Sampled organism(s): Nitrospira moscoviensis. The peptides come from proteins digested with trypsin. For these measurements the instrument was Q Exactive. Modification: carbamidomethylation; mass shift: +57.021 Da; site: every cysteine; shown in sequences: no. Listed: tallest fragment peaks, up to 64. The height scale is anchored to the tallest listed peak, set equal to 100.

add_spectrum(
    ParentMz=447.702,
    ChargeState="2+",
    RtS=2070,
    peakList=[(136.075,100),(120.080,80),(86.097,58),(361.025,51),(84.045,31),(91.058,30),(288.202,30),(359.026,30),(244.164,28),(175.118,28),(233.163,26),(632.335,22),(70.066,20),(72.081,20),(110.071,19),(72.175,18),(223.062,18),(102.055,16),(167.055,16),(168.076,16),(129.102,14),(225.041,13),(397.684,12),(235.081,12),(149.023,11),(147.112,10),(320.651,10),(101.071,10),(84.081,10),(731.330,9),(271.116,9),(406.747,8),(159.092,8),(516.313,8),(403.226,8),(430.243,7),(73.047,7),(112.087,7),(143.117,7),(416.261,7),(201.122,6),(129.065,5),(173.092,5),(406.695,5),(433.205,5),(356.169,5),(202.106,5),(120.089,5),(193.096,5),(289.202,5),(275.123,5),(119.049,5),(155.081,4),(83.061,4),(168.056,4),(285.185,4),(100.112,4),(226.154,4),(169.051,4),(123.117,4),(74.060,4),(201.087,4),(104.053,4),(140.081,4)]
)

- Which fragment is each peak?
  [(147.112, "y1"), (244.164, "y2"), (430.243, "y3"), (731.330, "y6"), (129.102, "y1-H2O"), (226.154, "y2-H2O"), (193.096, "a2"), (70.066, "immonium P"), (84.045, "immonium E-H2O"), (84.081, "immonium K-NH3"), (102.055, "immonium E"), (136.075, "immonium Y"), (159.092, "immonium W")]

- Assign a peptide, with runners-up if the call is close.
  YGEDWPK
Posterior probability: 95%